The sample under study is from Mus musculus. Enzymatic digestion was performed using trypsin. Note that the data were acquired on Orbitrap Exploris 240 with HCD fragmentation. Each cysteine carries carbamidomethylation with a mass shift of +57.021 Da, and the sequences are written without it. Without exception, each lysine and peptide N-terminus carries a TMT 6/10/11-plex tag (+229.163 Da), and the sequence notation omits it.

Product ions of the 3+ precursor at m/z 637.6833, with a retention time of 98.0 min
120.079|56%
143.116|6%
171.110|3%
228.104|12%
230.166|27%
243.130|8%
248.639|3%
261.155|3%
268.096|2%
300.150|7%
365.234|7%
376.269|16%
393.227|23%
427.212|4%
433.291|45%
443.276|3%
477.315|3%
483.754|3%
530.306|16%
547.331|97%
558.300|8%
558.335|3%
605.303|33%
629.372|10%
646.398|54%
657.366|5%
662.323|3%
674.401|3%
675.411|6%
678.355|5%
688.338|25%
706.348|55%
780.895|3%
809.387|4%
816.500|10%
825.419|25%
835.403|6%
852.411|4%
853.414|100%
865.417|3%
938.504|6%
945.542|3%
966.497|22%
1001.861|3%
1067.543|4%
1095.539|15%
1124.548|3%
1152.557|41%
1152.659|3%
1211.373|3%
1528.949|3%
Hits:
#1 YPDTFLEGIVNGK [0.99]
Mods: only the fixed ones
Calculated monoisotopic mass: 1910.0555 Da
Explained intensity: 89%
Cleavages seen: 11 of 12
Source protein: BTB/POZ domain-containing protein KCTD4 (Kctd4, Q9D7X1)
Position in protein: 54-66
Species: Mus musculus
Fragment assignments: 376.269 [y1]; 433.291 [y2]; 547.331 [y3]; 646.398 [y4]; 816.500 [y6]; 945.542 [y7]; 393.227 [b1]; 605.303 [b3]; 706.348 [b4]; 853.414 [b5]; 966.497 [b6]; 1095.539 [b7]; 1152.557 [b8]; 530.306 [y3-NH3]; 629.372 [y4-NH3]; 688.338 [b4-H2O]; 835.403 [b5-H2O]; 365.234 [a1]; 678.355 [a4]; 825.419 [a5]; 938.504 [a6]; 1067.543 [a7]; 143.116 [internal GI-CO]; 171.110 [internal GI]; 243.130 [internal LE]; 261.155 [internal FL]; 300.150 [internal LEG]; 120.079 [immonium F]; 230.166 [intact tag]